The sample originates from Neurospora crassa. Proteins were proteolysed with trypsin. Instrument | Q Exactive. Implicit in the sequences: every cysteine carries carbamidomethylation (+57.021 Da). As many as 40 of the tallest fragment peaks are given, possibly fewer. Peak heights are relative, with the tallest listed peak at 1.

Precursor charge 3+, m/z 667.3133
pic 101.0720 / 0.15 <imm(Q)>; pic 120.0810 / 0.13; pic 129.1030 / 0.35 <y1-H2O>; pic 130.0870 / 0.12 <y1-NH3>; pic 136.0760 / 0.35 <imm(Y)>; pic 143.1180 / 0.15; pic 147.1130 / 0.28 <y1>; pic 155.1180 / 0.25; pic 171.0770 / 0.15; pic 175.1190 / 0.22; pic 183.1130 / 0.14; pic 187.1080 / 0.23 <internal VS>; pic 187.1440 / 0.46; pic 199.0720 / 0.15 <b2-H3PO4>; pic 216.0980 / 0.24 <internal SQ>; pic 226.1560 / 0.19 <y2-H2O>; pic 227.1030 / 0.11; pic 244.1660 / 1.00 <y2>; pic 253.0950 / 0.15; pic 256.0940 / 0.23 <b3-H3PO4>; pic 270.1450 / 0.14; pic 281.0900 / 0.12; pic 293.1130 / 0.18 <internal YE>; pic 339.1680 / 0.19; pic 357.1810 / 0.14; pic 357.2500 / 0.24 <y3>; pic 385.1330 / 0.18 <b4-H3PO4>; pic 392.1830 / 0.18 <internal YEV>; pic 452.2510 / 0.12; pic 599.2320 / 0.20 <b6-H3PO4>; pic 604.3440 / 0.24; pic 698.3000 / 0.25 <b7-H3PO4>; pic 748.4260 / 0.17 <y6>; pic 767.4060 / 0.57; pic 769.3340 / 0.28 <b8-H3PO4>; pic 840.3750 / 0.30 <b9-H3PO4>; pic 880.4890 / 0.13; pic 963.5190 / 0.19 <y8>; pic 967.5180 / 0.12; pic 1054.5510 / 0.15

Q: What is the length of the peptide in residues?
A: 18 amino acid residues.

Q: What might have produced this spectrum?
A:
- S[Phospho]EGEVDVAAVSQYEVLPK (prob. 99%)

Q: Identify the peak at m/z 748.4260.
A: The ion observed at m/z 748.4260 is y6. It represents the last 6 residues (YEVLPK), charge 1+.

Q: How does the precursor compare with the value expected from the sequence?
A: The calculated m/z is 667.3135, so the error is -0.3 ppm.

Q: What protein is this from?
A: Small ribosomal subunit protein uS7 (rps-5, Q7RVI1), residues 2 to 19.

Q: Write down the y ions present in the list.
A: y1, y2, y3, y6 and y8.